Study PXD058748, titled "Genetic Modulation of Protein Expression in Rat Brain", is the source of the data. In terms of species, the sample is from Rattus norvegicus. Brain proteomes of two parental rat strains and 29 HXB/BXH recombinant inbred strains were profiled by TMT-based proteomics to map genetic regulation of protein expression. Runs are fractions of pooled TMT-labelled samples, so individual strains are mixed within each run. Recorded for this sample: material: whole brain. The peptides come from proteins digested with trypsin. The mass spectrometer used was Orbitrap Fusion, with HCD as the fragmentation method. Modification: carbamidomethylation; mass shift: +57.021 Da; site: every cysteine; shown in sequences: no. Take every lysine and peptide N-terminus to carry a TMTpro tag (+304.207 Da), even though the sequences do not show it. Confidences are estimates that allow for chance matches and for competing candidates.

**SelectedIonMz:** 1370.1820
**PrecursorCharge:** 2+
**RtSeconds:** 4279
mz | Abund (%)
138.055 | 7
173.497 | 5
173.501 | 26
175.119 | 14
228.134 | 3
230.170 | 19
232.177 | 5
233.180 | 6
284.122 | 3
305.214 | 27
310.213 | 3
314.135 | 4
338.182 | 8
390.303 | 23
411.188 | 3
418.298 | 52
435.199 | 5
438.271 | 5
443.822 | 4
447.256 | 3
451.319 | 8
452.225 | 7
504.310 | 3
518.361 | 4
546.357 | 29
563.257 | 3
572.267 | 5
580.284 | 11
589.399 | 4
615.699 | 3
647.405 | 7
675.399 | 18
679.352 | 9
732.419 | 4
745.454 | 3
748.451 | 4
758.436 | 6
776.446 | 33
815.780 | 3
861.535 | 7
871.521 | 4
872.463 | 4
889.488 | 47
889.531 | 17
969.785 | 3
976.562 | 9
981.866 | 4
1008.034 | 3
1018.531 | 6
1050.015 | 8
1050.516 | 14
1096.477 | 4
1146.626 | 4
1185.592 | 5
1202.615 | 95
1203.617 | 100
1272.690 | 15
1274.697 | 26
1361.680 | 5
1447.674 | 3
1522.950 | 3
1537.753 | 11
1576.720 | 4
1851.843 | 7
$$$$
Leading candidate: LQETLSSTEEDPSEPLVQNYR
Confidence in the match: firm, 99%
Mods: only the fixed ones
Elemental formula: C111[13C]7H188N28[15N]2O44
Theoretical neutral mass: 2738.3571 Da
Precursor mass error: -2.8 ppm
Backbone bonds with an ion: 14 of 20
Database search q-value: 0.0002
Stretches of unproven order: S7-D11, P12-S13, P15-L16
Fragment ions: 175.119 y1, 338.182 y2, 452.225 y3, 580.284 y4, 679.352 y5, 889.488 y7, 1018.531 y8, 1202.615 y10, 418.298 b1, 546.357 b2, 675.399 b3, 776.446 b4, 889.531 b5, 976.562 b6, 1537.753 b11, 435.199 y3-17, 563.257 y4-17, 872.463 y7-17, 1185.592 y10-17, 758.436 b4-18, 871.521 b5-18, 1146.626 b8-18, 390.303 a1, 518.361 a2, 647.405 a3, 748.451 a4, 861.535 a5, 1361.680 precursor-17(2+), 228.134 int VQ, 310.213 int PLV, 314.135 int PSE, 411.188 int PSEP, 438.271 int PLVQ, 305.214 intact tag, 1203.617 y10 13C